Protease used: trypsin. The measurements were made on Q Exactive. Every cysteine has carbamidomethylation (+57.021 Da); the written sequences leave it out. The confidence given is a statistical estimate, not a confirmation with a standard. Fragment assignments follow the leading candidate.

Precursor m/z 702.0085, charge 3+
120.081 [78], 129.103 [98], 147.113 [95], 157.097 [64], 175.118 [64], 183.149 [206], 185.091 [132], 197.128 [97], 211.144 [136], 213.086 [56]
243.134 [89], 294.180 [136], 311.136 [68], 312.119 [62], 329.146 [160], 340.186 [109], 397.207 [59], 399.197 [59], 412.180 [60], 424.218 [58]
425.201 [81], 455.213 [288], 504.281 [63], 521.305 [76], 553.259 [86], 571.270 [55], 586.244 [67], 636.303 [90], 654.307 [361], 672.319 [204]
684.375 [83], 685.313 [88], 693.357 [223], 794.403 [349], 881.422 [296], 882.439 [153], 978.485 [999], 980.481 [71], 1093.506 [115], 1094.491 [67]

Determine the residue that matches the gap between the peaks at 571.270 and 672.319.
The match is threonine (T): gap 101.049, residue mass 101.048.

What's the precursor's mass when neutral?
Using (m/z − 1.00728) × 3, the mass is 2103.004 Da.

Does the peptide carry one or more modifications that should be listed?
Negative.

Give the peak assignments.
immonium F 120.081, y1-H2O 129.103, y1 147.113, internal-PS-CO 157.097, internal-PL-CO 183.149, internal-PS 185.091, y3^2 197.128, internal-PL 211.144, internal-DP 213.086, internal-EI 243.134, y2 294.180, b3-H2O 311.136, b3-NH3 312.119, b3 329.146, internal-PLE 340.186, b4-H2O 424.218, b4-NH3 425.201, internal-PLED 455.213, y4-NH3 504.281, y4 521.305, b5-H2O 553.259, b5 571.270, internal-PSTGDQ 586.244, b6-H2O 654.307, b6 672.319, y6 693.357, y7 794.403, y8 881.422, b8 882.439, y9 978.485, y10 1093.506

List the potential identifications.
QAEIETPLEDPSTGDQVFK
Confidence: almost certain
Also possible: none

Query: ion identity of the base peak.
Ion y9 is the peak at m/z 978.485: the last 9 residues (PSTGDQVFK), charge 1+.

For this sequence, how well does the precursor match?
Theory gives m/z 702.0075; the error is then +1.4 ppm.